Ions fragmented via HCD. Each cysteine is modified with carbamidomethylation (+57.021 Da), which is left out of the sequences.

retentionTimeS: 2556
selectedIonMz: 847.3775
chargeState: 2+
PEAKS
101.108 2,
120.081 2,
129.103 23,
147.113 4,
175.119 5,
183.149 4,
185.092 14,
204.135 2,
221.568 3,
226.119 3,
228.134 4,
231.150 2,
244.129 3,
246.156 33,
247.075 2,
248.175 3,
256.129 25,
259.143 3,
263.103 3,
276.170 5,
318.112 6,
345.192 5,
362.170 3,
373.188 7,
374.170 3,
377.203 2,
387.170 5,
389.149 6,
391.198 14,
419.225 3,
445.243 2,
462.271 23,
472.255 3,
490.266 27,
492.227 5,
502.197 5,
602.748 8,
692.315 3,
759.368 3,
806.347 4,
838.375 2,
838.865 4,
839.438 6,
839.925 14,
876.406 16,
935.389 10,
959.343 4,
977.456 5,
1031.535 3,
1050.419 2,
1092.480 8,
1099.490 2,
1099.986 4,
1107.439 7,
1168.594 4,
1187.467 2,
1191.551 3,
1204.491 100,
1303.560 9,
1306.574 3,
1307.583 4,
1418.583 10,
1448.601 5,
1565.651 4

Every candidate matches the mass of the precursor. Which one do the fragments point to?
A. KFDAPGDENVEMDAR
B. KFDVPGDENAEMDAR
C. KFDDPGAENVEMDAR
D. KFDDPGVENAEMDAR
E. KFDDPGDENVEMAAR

The answer is B. For the b and y ions, the match counts are 9 for A, 17 for B, 9 for C, 13 for D and 8 for E.

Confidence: 99%
Ions assigned: 1204.491 (y11); 246.156 (y2); 490.266 (b4); 462.271 (a4); 391.198 (b3); 1418.583 (y13); 935.389 (y8); 1303.560 (y12); 602.748 (y11++); 1107.439 (y10); 373.188 (b3-H2O); 318.112 (int. MDA); 276.170 (b2); 1448.601 (b13); 492.227 (y4); 175.119 (y1); 1565.651 (y14); 838.865 (p-NH3++); 806.347 (y7); 472.255 (b4-H2O); 362.170 (int. FDV); 248.175 (a2); 374.170 (b3-NH3); 263.103 (int. FD); 259.143 (b2-NH3); 759.368 (b7); 1187.467 (y11-NH3); 120.081 (immonium F); 101.108 (a1); 838.375 (p-H2O++); 1050.419 (y9); 247.075 (int. MD)